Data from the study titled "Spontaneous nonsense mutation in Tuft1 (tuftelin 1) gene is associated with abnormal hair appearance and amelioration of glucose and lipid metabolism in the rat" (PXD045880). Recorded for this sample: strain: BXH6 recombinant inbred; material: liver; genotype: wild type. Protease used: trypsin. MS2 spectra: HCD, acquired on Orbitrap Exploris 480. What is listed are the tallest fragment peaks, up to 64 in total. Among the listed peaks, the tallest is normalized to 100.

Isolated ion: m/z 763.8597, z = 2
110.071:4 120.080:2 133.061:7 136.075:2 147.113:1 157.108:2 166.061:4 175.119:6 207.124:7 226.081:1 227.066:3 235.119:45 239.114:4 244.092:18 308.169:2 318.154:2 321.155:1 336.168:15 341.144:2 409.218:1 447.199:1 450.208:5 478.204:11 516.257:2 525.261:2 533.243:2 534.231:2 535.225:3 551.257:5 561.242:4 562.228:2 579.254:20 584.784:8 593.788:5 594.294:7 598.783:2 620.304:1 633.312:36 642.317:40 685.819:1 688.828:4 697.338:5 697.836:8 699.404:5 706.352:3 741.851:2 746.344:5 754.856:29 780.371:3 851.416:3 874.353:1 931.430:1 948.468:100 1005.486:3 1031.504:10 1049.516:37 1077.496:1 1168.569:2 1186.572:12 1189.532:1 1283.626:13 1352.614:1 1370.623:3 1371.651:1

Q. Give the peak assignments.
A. 110.071 imm(H) | 136.075 imm(Y) | 157.108 y1-H2O+ | 175.119 y1+ | 207.124 internal PH-CO | 226.081 b2-H2O+ | 227.066 b2-NH3+ | 235.119 internal PH | 239.114 internal HT | 244.092 b2+ | 318.154 internal PHT-H2O | 321.155 y2-NH3+ | 336.168 internal PHT | 341.144 b3+ | 409.218 y3+ | 450.208 a4+ | 478.204 b4+ | 516.257 y9-H2O++ | 525.261 y9++ | 551.257 a5+ | 561.242 b5-H2O+ | 562.228 b5-NH3+ | 579.254 b5+ | 584.784 y10-H2O++ | 593.788 y10++ | 594.294 y5+ | 633.312 y11-H2O++ | 642.317 y11++ | 697.338 y12-H2O++ | 697.836 y12-NH3++ | 706.352 y12++ | 754.856 precursor-H2O++ | 780.371 y6+ | 851.416 y7+ | 931.430 y8-NH3+ | 948.468 y8+ | 1031.504 y9-H2O+ | 1049.516 y9+ | 1168.569 y10-H2O+ | 1186.572 y10+ | 1189.532 b11+ | 1283.626 y11+ | 1352.614 b12+

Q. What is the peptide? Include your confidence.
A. DQPHTPAWNAAYR
Probability: 99%

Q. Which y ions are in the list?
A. y1, y3, y5, y6, y7, y8, y9, y10, y11 and y12.

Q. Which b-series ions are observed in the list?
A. b2, b3, b4, b5, b11 and b12.

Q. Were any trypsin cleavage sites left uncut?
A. Missed sites: 0.